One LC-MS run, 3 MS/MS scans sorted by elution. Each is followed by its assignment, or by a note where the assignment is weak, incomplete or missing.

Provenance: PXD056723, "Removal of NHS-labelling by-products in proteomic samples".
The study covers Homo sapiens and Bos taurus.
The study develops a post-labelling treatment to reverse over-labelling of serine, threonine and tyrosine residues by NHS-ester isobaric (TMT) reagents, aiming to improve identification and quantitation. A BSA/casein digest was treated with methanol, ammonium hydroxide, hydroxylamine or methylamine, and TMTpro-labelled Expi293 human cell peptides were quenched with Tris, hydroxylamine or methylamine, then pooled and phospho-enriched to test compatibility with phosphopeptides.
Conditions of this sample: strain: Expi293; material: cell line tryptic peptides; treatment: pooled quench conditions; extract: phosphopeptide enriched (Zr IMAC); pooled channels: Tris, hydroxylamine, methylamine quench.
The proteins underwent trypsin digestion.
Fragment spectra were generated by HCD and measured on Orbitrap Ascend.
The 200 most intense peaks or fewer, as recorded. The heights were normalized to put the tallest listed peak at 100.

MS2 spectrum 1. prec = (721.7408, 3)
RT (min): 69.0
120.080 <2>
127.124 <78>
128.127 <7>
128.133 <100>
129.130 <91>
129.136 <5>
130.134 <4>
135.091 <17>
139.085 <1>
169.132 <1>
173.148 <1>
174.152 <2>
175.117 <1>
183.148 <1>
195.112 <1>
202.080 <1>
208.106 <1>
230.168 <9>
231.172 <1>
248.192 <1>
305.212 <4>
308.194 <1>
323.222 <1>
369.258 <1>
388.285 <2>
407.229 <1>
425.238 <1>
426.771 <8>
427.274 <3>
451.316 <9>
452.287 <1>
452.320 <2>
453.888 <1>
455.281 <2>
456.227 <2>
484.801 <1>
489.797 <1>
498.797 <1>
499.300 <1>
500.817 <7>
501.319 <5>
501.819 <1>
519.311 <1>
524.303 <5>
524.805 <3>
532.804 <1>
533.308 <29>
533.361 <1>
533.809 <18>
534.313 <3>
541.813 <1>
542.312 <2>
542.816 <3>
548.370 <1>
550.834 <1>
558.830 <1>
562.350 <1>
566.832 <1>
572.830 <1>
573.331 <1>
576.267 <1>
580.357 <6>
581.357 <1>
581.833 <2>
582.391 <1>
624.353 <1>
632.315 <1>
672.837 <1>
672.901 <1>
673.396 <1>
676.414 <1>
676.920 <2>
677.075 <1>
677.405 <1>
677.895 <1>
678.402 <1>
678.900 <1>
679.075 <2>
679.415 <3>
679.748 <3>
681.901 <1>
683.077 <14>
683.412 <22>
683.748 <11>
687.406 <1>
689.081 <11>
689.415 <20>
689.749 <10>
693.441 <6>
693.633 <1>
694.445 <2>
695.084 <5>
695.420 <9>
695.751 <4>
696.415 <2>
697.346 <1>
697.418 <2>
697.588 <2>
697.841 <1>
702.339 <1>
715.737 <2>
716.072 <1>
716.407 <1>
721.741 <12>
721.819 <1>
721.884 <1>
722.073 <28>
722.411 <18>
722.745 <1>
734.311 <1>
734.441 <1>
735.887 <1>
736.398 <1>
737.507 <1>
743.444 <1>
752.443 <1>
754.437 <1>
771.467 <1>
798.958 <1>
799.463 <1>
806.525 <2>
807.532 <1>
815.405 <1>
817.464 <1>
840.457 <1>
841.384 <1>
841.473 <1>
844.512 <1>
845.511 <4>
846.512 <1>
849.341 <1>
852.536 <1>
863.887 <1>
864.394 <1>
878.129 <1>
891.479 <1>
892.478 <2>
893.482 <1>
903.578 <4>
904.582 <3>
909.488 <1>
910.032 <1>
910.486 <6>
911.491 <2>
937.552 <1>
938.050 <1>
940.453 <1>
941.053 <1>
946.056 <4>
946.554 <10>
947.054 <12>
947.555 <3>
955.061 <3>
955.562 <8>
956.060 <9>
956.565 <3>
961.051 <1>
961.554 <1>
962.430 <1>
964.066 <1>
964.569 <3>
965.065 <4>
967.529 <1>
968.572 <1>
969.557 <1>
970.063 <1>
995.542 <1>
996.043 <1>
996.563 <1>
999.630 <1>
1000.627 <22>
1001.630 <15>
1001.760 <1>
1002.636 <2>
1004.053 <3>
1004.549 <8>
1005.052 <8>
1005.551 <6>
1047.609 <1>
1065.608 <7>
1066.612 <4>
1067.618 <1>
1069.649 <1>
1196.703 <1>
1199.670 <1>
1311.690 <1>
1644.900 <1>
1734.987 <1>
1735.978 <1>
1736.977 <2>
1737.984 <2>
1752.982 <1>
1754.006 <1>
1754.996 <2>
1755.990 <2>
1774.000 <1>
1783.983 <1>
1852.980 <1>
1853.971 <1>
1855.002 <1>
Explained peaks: y1 (451.32); y2 (580.36); y3 (693.44); y4 (806.53); y5 (903.58); y5++ (452.29); y6 (1000.63); y6++ (500.82); b1 (737.51); b1++ (369.26); b2 (852.54); b2++ (426.77); b3++ (455.28); b4++ (498.80); b8++ (735.89); y2-H2O (562.35); y3-NH3 (676.41); y7-H3PO4 (1069.65); b4-H2O++ (489.80); b5-H3PO4 (1065.61); b5-H3PO4++ (533.31); b6-H3PO4++ (581.83); b9-H3PO4++ (743.44); precursor-H3PO4+++ (689.08); precursor-H2O+++ (715.74); precursor+++ (721.74); int PPL (308.19); tag ion (305.21); tag reporter (127.12); tag reporter (128.13); tag reporter (128.13); tag reporter (129.13); tag reporter (129.14); tag reporter (130.13); b2++ isotope (427.27); y1 isotope (452.32); b4++ isotope (499.30); y6++ isotope (501.32); y6++ 2nd isotope (501.82); b5-H3PO4++ isotope (533.81); b5-H3PO4++ 2nd isotope (534.31); y2 isotope (581.36); precursor-H3PO4+++ isotope (689.42); precursor-H3PO4+++ 2nd isotope (689.75); y3 isotope (694.45); precursor-H2O+++ isotope (716.07); precursor-H2O+++ 2nd isotope (716.41); precursor+++ isotope (722.07); precursor+++ 2nd isotope (722.41); precursor+++ 3rd isotope (722.75); y4 isotope (807.53); y5 isotope (904.58); y6 isotope (1001.63); y6 2nd isotope (1002.64); b5-H3PO4 isotope (1066.61); b5-H3PO4 2nd isotope (1067.62)
Suggested sequence: [TMTpro]-K[TMTpro]DGSS[Phospho]PPLLEK[TMTpro] (prob. 98%)

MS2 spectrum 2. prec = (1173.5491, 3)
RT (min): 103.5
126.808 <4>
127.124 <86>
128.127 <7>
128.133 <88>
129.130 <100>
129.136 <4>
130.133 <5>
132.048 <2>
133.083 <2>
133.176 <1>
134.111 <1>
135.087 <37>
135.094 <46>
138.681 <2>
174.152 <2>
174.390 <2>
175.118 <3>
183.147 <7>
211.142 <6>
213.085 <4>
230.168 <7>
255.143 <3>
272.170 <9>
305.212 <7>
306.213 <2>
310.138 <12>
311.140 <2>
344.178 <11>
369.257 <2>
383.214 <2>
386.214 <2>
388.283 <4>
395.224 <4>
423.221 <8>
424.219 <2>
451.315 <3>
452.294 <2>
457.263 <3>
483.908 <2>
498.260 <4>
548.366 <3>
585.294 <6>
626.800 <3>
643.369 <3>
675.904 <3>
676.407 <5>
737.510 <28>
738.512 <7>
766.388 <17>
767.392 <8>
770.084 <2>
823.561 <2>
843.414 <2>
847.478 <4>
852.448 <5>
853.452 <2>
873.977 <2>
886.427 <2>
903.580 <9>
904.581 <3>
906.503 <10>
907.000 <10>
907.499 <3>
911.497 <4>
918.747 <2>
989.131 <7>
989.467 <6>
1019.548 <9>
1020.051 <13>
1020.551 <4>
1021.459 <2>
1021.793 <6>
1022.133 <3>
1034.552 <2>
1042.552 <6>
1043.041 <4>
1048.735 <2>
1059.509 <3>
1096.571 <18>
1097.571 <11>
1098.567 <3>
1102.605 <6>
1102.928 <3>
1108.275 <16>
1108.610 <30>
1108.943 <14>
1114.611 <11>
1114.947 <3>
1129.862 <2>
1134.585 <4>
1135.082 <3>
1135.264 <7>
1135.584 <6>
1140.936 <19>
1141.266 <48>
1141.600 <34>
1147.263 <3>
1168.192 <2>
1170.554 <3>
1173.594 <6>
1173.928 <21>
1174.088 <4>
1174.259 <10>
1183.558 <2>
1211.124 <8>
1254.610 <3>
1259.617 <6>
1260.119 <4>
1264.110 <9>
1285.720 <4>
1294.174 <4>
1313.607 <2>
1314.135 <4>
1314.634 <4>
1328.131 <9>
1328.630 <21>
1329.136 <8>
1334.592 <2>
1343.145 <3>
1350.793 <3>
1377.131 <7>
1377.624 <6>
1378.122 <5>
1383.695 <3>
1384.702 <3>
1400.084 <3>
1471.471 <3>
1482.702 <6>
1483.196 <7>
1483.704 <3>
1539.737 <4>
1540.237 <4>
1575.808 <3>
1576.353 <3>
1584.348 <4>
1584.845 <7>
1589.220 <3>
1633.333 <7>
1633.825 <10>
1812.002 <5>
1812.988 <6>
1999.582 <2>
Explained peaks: y3 (344.18); y4 (457.26); y7 (766.39); b6 (1350.79); b6++ (675.90); b10++ (911.50); b12++ (1042.55); b14++ (1183.56); b17++ (1377.13); b14-H3PO4++ (1134.59); b17-H3PO4++ (1328.13); b20-H3PO4++ (1482.70); a3 (676.41); tag ion (305.21); tag reporter (127.12); tag reporter (128.13); tag reporter (128.13); tag reporter (129.13); tag reporter (129.14); tag reporter (130.13); tag ion isotope (306.21); y7 isotope (767.39); b14-H3PO4++ isotope (1135.08); b14-H3PO4++ 2nd isotope (1135.58); b17-H3PO4++ isotope (1328.63); b17-H3PO4++ 2nd isotope (1329.14); b17++ isotope (1377.62); b17++ 2nd isotope (1378.12); b20-H3PO4++ isotope (1483.20); b20-H3PO4++ 2nd isotope (1483.70)
Suggested sequence: [TMTpro]-GRWVK[TMTpro]DENVEFDS[Phospho]DEEEPPDLPLD (prob. 90%)

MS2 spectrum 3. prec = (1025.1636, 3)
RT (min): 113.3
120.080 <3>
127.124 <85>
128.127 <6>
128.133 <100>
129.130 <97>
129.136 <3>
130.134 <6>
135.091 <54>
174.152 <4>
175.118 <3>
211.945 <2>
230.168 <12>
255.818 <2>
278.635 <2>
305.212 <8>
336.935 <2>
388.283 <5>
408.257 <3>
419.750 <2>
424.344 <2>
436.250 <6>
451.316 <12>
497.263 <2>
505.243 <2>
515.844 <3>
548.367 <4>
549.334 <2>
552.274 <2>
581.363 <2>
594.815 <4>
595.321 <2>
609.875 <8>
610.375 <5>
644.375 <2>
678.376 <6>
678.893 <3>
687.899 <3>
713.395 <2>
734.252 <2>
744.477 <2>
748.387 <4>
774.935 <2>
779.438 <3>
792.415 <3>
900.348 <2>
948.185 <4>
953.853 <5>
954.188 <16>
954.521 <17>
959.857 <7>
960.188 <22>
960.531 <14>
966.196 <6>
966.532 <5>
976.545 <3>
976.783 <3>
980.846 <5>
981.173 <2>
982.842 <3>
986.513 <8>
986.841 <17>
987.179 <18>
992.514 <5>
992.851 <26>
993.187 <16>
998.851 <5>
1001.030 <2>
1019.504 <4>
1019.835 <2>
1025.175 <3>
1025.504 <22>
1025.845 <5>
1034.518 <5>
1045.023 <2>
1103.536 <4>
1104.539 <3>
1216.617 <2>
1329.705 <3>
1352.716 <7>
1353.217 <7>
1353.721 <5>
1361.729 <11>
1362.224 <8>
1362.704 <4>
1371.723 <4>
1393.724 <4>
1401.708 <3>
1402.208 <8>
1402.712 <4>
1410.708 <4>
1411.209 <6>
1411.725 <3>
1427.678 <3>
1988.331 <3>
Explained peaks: y1 (451.32); y3++ (515.84); y4++ (581.36); y5++ (609.88); b1 (436.25); b2 (549.33); b3 (678.38); b4 (792.42); b6 (1034.52); b9 (1427.68); y7-H3PO4++ (687.90); y9-H3PO4++ (774.94); b7-H3PO4 (1103.54); b8-H3PO4 (1216.62); b9-H3PO4 (1329.71); a1 (408.26); precursor-H3PO4+++ (992.51); precursor-NH3+++ (1019.50); precursor+++ (1025.18); immonium F (120.08); tag ion (305.21); tag reporter (127.12); tag reporter (128.13); tag reporter (128.13); tag reporter (129.13); tag reporter (129.14); tag reporter (130.13); y5++ isotope (610.38); precursor-NH3+++ isotope (1019.84); b7-H3PO4 isotope (1104.54)
Suggested sequence: [TMTpro]-MLENQNS[Phospho]LLSSSS[Phospho]GMFK[TMTpro]K[TMTpro] (prob. 65%); or [TMTpro]-MLENQNS[Phospho]LLSSS[Phospho]SGMFK[TMTpro]K[TMTpro] (prob. 20%)
Same sequence; the site is what is uncertain.